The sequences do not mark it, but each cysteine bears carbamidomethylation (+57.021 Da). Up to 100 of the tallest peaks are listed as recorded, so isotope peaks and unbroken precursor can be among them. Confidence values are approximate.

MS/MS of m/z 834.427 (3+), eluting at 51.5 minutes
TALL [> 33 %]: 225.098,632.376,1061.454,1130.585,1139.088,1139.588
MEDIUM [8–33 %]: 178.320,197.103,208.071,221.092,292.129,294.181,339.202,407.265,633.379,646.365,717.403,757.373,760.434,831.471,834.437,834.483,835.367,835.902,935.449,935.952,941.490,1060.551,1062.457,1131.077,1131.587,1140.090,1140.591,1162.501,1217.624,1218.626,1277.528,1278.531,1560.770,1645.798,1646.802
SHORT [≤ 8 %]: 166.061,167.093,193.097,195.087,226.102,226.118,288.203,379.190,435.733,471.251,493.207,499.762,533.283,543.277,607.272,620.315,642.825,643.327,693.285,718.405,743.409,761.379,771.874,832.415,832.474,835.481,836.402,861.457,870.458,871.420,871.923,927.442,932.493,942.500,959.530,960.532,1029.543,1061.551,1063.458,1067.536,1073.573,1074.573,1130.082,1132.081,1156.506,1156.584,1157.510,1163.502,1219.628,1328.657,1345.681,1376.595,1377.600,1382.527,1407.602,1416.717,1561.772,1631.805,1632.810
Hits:
- SHPGIQHLAGSAQSGNQAQPQLFK: 99%
Formula: C108H169N35O34
Bond coverage: 17 of 23
Stretches of unproven order: S1-H2, P3-Q6, P20-Q21, F23-K24
Matched peaks: 197.103 is a2, 225.098 is b2, 226.102 is b2+i, 226.118 is int QP, 294.181 is y2, 339.202 is int PQL, 379.190 is b7²⁺, 407.265 is y3, 435.733 is b8²⁺, 471.251 is b9²⁺, 499.762 is b10²⁺, 533.283 is int PGIQH, 543.277 is b11²⁺, 620.315 is b6, 632.376 is y5, 633.379 is y5+i, 642.825 is b13²⁺, 643.327 is b13²⁺+i, 646.365 is int PGIQHL, 743.409 is y6-NH3, 757.373 is b7, 760.434 is y6, 771.874 is b16²⁺, 831.471 is y7, 832.474 is y7+i, 870.458 is b8, 871.420 is b18²⁺, 871.923 is b18²⁺+i, 935.449 is b19²⁺, 935.952 is b19²⁺+i, 941.490 is b9, 942.500 is b9+i, 959.530 is y8, 1067.536 is b11-H2O, 1073.573 is y9, 1074.573 is y9+i, 1130.082 is y22-H2O²⁺, 1130.585 is y10, 1131.587 is y10+i, 1139.088 is y22²⁺, 1139.588 is y22²⁺+i, 1140.090 is y22²⁺+2i, 1140.591 is y22²⁺+3i, 1156.584 is b12, 1217.624 is y11, 1218.626 is y11+i, 1219.628 is y11+2i, 1328.657 is y12-NH3, 1345.681 is y12, 1416.717 is y13, 1560.770 is y15, 1561.772 is y15+i, 1631.805 is y16, 1632.810 is y16+i
Probable second peptide in the scan: GYAVDTPEAAAEACDK, 2+, precursor 834.37. Ions: 221.092 is b2, 292.129 is b3, 493.207 is y4, 607.272 is b6, 693.285 is y6, 1061.454 is y10, 1162.501 is y11, 1277.528 is y12, 1376.595 is y13

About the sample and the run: The sample: organism: Homo sapiens; method: Orbitrap Fusion Lumos, trypsin digest, EThcD. Cleavage enzyme: trypsin. The method of fragmentation was HCD.